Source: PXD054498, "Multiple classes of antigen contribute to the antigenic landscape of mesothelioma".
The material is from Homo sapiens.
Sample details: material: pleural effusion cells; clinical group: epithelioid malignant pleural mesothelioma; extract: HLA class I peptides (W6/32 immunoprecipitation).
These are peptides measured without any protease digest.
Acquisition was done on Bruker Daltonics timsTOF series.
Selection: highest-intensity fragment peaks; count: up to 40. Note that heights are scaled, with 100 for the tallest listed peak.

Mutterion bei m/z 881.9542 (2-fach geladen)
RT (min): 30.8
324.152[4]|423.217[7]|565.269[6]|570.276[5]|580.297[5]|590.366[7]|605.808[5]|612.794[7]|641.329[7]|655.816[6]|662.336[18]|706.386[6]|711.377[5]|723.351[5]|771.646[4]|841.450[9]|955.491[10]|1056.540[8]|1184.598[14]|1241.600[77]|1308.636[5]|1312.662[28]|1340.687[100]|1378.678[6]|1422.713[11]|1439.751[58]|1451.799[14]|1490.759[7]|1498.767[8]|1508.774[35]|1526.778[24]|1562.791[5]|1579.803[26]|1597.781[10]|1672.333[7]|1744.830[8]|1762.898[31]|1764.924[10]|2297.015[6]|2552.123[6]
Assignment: LAENGRLSNTQGVVSAF
Est. probability: 0.99
Runners-up: none
Modified residues: none
Calculated monoisotopic mass: 1761.9010 Da
Share of listed intensity explained: 76%
Bonds covered: 10 of 16
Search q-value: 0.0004
Observed mass: 1761.894 Da
Order taken from the database: L1-R6, L7-S8
Identified fragments: b13 1340.687, b12 1241.600, b14 1439.751, b15-H2O 1508.774, precursor 1762.898, b16-H2O 1579.803, b15 1526.778, b13-NH3^2 662.336, b11 1184.598, b14-NH3 1422.713, b16 1597.781, b9 955.491, b8 841.450, b10 1056.540, a15 1498.767, b12-NH3^2 612.794, y4 423.217, b6 641.329, b14-H2O^2 711.377, y3 324.152